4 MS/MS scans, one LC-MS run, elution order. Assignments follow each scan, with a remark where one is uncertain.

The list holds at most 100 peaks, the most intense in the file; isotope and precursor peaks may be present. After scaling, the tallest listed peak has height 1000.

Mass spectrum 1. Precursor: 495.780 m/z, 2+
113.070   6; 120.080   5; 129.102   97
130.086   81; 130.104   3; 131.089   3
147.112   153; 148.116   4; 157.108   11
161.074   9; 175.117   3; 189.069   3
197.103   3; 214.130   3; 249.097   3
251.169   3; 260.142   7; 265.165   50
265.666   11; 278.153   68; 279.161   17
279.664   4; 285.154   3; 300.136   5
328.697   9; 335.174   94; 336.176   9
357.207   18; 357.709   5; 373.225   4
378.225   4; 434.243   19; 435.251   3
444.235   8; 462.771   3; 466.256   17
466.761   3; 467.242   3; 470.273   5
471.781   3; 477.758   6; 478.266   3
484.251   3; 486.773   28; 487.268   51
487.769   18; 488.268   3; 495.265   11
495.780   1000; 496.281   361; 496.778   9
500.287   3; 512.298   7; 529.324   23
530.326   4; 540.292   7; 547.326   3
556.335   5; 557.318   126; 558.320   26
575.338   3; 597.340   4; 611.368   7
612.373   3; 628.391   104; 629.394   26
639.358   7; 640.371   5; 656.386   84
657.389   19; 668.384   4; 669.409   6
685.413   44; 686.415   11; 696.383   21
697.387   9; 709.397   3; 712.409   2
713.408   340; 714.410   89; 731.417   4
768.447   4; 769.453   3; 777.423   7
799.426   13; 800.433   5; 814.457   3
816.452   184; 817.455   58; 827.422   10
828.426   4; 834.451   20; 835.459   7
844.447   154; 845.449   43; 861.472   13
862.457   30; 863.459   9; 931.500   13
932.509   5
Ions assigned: nothing assigned
Putative IDs: not identified

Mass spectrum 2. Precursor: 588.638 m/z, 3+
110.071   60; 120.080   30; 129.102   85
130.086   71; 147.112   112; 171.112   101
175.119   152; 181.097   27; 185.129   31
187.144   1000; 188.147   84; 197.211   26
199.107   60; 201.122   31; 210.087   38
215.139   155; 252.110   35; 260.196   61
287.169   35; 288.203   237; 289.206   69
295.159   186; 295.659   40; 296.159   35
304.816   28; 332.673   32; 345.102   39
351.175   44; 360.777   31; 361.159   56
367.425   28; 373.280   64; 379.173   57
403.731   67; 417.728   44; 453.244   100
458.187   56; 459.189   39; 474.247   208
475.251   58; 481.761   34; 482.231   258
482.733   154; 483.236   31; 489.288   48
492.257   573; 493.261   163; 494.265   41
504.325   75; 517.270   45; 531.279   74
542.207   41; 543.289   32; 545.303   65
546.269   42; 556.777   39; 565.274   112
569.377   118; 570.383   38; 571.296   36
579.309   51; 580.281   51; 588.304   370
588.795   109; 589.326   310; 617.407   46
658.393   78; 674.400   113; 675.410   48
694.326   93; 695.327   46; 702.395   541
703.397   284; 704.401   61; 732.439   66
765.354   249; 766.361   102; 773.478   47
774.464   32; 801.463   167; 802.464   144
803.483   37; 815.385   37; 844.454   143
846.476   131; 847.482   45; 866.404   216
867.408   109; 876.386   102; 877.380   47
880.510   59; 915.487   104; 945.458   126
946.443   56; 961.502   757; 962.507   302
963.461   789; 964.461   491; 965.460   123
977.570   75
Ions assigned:
  175.119 y1
  565.274 y4
  765.354 y6
  866.404 y7
  963.461 y8
  482.231 y8++
  379.173 b4
  492.257 b5
  295.159 b6++
  702.395 b7
  801.463 b8
  361.159 b4-H2O
  474.247 b5-H2O
  571.296 b6-H2O
  880.510 b9-H2O
  674.400 a7
  171.112 PT-CO internal
  181.097 PT-H2O internal
  187.144 TI-CO internal
  199.107 PT internal
  215.139 TI internal
  110.071 H immonium
  120.080 F immonium
  188.147 TI-CO internal M+1
  295.659 b6++ M+1
  475.251 b5-H2O M+1
  482.733 y8++ M+1
  483.236 y8++ M+2
  493.261 b5 M+1
  494.265 b5 M+2
  703.397 b7 M+1
  704.401 b7 M+2
  766.361 y6 M+1
  802.464 b8 M+1
  867.408 y7 M+1
  964.461 y8 M+1
  965.460 y8 M+2
Putative IDs: {"(+26.02)-HGGTIPIVPTAEFQDR": "85%", "other": "15%"}

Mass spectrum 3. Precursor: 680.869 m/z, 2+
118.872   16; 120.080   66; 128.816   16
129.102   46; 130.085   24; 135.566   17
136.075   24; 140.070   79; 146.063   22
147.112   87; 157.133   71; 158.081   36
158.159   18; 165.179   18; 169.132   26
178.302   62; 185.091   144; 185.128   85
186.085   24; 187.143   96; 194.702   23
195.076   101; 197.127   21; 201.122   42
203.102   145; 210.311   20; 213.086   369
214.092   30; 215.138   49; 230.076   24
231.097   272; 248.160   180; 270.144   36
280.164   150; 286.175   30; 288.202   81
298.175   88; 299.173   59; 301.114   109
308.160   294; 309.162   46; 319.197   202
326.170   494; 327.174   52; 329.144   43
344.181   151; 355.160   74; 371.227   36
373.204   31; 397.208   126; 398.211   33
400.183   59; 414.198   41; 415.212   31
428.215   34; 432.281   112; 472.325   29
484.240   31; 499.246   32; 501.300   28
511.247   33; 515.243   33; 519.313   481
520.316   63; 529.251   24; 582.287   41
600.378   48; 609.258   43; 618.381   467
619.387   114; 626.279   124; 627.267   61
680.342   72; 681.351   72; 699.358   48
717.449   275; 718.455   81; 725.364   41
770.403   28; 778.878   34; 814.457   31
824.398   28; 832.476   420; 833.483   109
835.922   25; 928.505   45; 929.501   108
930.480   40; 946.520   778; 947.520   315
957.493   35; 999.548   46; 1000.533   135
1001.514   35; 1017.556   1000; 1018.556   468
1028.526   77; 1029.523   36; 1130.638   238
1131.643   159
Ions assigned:
  147.112 y1
  248.160 y2
  319.197 y3
  432.281 y4
  519.313 y5
  618.381 y6
  717.449 y7
  832.476 y8
  946.520 y9
  1017.556 y10
  1130.638 y11
  231.097 b2
  344.181 b3
  129.102 y1-H2O
  130.085 y1-NH3
  501.300 y5-H2O
  928.505 y9-H2O
  929.501 y9-NH3
  999.548 y10-H2O
  1000.533 y10-NH3
  213.086 b2-H2O
  326.170 b3-H2O
  397.208 b4-H2O
  511.247 b5-H2O
  626.279 b6-H2O
  203.102 a2
  157.133 IA-CO internal
  185.128 IA internal
  186.085 AN internal
  187.143 TI-CO internal
  197.127 TI-H2O internal
  201.122 SL internal
  215.138 TI internal
  230.076 ND internal
  286.175 TIA internal
  299.173 IAN internal
  301.114 AND internal
  329.144 NDV internal
  371.227 VSLA internal
  400.183 ANDV internal
  414.198 IAND internal
  428.215 NDVV internal
  214.092 b2-H2O M+1
  327.174 b3-H2O M+1
  398.211 b4-H2O M+1
  520.316 y5 M+1
  619.387 y6 M+1
  718.455 y7 M+1
  833.483 y8 M+1
  947.520 y9 M+1
  1018.556 y10 M+1
  1131.643 y11 M+1
Putative IDs: {"ETIANDVVSLATK": "99%"}

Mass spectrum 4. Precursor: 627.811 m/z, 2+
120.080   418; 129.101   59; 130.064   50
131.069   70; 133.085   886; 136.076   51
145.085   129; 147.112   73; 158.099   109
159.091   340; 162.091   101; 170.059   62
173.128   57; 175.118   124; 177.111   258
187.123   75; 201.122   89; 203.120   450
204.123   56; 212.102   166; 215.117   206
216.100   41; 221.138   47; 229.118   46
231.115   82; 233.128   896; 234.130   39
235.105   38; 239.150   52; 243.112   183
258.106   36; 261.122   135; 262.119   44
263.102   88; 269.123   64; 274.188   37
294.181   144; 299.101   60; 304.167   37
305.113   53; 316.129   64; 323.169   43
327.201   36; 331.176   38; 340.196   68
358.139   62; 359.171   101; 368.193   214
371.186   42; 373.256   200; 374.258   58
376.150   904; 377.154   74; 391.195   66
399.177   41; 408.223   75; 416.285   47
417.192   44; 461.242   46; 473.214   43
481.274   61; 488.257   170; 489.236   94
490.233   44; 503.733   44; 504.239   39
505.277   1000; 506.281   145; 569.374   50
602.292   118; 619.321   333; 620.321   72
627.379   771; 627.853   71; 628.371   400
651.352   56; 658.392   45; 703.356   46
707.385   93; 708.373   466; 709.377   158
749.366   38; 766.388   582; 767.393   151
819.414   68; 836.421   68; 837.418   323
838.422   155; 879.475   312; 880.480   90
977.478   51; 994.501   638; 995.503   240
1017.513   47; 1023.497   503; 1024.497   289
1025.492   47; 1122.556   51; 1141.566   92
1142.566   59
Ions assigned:
  147.112 y1
  294.181 y2
  408.223 y3
  505.277 y4
  619.321 y5
  766.388 y6
  879.475 y7
  994.501 y8
  1141.566 y9
  261.122 b2
  376.150 b3
  489.236 b4
  129.101 y1-H2O
  391.195 y3-NH3
  488.257 y4-NH3
  602.292 y5-NH3
  749.366 y6-NH3
  977.478 y8-NH3
  243.112 b2-H2O
  358.139 b3-H2O
  233.128 a2
  461.242 a4
  201.122 DL-CO internal
  212.102 NP internal
  229.118 DL internal
  262.119 FN internal
  263.102 FD internal
  359.171 FNP internal
  473.214 FNPN internal
  490.233 DLFN internal
  120.080 F immonium
  234.130 a2 M+1
  377.154 b3 M+1
  506.281 y4 M+1
  620.321 y5 M+1
  767.393 y6 M+1
  880.480 y7 M+1
  995.503 y8 M+1
  1142.566 y9 M+1
Putative IDs: {"(+42.01)-AFDLFNPNFK": "85%", "other": "15%"}

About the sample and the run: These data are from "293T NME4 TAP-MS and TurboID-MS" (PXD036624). Species of origin: Homo sapiens. The protease here was trypsin. Spectra were acquired by HCD fragmentation; the instrument was Q Exactive HF.